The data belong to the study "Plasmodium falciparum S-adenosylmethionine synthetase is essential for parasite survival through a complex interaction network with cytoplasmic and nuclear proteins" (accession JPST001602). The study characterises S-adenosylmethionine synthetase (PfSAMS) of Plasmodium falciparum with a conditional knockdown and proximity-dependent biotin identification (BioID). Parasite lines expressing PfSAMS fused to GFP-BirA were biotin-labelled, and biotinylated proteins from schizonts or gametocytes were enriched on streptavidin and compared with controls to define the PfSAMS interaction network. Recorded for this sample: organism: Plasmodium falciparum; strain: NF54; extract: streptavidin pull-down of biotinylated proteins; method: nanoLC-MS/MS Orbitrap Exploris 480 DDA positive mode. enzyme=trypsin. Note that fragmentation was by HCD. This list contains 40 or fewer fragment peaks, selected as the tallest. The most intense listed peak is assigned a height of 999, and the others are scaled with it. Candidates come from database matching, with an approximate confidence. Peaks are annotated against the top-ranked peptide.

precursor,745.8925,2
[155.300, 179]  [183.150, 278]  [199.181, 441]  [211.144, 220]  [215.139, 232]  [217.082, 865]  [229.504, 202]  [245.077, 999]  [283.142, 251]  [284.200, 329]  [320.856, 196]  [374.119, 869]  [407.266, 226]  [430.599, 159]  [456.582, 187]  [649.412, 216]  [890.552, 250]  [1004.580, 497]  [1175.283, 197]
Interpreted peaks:
217.08  a2
245.08  b2
374.12  b3
407.27  y3
1004.58  y8
Candidates:
1. DEEINEILQFLK, 0.90
Modified residues: none
Molecular formula: C67H107N15O23
Calculated monoisotopic mass: 1489.7664 Da
Mass error: +2.7 ppm
Backbone bonds with an ion: 4 of 11
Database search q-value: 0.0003
Measured neutral mass: 1489.770 Da